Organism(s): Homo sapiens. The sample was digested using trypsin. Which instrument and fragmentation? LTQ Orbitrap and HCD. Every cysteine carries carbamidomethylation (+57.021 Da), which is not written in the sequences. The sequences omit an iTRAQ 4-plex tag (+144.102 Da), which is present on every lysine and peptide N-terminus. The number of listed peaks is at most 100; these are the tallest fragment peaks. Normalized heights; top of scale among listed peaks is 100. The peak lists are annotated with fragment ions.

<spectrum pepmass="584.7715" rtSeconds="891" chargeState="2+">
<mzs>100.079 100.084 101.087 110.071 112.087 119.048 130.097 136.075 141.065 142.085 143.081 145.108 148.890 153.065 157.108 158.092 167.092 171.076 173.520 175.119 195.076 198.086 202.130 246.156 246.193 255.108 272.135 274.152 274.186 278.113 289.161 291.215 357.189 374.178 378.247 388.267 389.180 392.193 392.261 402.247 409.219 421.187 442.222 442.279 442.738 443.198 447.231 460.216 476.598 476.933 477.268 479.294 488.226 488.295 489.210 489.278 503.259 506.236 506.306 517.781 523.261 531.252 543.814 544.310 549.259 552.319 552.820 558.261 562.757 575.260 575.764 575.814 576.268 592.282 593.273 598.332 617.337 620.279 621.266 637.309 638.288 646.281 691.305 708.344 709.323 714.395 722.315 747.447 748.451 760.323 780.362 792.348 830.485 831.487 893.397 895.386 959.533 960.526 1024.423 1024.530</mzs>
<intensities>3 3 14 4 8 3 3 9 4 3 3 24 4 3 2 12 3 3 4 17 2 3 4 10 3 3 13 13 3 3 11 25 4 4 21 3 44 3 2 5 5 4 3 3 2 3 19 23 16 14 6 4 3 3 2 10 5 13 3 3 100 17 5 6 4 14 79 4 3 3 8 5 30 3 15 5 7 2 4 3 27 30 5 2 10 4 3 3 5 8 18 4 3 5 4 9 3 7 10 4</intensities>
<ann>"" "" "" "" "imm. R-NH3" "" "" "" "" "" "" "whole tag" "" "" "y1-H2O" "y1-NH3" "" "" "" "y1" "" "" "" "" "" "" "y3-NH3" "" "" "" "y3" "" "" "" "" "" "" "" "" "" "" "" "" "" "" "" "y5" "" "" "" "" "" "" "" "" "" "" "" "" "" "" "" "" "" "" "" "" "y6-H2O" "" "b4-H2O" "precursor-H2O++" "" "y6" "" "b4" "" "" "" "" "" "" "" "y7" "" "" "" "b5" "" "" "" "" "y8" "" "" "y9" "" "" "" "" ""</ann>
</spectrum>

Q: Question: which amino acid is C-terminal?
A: Arginine, written R.

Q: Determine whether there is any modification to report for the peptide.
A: Negative.

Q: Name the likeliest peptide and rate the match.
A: MTTDEGTGGR, almost certain

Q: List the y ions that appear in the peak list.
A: y1, y3, y5, y6, y7, y8 and y9.

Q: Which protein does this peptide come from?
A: Procollagen C-endopeptidase enhancer 1 (PCOLCE, Q15113), residues 131 to 140.

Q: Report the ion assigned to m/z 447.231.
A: The peak at m/z 447.231 is the ion y5, which here means the last 5 residues (GTGGR), charge 1+.